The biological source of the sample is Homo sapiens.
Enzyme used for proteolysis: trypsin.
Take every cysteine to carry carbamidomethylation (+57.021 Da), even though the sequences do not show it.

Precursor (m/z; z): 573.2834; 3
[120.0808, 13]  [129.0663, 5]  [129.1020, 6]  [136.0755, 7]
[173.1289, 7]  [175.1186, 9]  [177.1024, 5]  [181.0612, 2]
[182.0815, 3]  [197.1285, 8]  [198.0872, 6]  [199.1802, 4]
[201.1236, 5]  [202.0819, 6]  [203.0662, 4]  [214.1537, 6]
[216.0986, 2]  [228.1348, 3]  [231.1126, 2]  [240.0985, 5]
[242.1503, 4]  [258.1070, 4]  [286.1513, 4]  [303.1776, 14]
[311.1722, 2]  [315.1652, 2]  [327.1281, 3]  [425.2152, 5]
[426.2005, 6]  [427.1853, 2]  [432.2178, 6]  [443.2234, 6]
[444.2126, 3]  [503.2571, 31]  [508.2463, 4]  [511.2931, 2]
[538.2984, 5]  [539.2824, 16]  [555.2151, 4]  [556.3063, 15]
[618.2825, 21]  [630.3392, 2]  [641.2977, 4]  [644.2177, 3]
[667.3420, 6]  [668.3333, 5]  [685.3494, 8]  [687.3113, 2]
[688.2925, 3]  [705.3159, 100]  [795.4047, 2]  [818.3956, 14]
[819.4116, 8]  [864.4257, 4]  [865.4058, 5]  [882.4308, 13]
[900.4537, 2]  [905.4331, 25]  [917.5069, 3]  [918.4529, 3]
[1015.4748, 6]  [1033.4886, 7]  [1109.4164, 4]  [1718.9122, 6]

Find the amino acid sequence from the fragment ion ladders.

Converting the precursor at m/z 573.2834 (3+) to neutral mass gives 1716.828 Da.

Start at 19.018 (water plus a proton) and follow the y series from the C-terminus:
y1 175.1186: +156.1008 = R
y2 303.1776: +128.0590 = Q
y3 432.2178: +129.0402 = E
y4 503.2571: +71.0393 = A
y5 618.2825: +115.0254 = D
y6 705.3159: +87.0334 = S
y7 818.3956: +113.0797 = L/I
y8 905.4331: +87.0375 = S
y9 1033.4886: +128.0555 = Q
Gap between the last y ion and the whole peptide (MH+): 684.35 = an open gap

b ladder as read from the N-terminus, with a proton (1.007) as the base:
b2 242.1503: +241.1430 = a gap that could be L/I + Q
b4 443.2234: +201.0731 = a gap that could be N + S
b5 556.3063: +113.0829 = L/I
b6 685.3494: +129.0431 = possibly E
b8 900.4537: +215.1043 = a gap that could be N + T, or Q + S

From these steps alone: [gap 241.1430][gap 201.0731]L[gap 129.0431]QSLSDAEQR. Each L may be isoleucine.

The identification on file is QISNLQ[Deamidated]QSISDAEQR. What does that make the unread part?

241.1430 Da is QI, whose residues add up to 241.143.
201.0731 Da is SN, whose residues add up to 201.075.
129.0431 Da is Q[Deamidated], whose residues add up to 129.043.
Total: 1716.828 Da calculated, 1716.828 Da from the precursor.

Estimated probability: 0.99
Assignments: 175.1186: y1 | 303.1776: y2 | 432.2178: y3 | 503.2571: y4 | 618.2825: y5 | 705.3159: y6 | 818.3956: y7 | 905.4331: y8 | 1033.4886: y9 | 242.1503: b2 | 443.2234: b4 | 556.3063: b5 | 685.3494: b6 | 900.4537: b8 | 286.1513: y2-NH3 | 687.3113: y6-H2O | 688.2925: y6-NH3 | 444.2126: y8-H2O++ | 1015.4748: y9-H2O | 508.2463: y9-H2O++ | 311.1722: b3-H2O | 425.2152: b4-H2O | 426.2005: b4-NH3 | 538.2984: b5-H2O | 539.2824: b5-NH3 | 667.3420: b6-H2O | 668.3333: b6-NH3 | 882.4308: b8-H2O | 214.1537: a2 | 173.1289: internal-IS-CO | 198.0872: internal-QS-H2O | 201.1236: internal-IS | 202.0819: internal-SN | 203.0662: internal-SD | 216.0986: internal-QS | 228.1348: internal-NL | 258.1070: internal-Q[Deamidated]Q | 315.1652: internal-ISN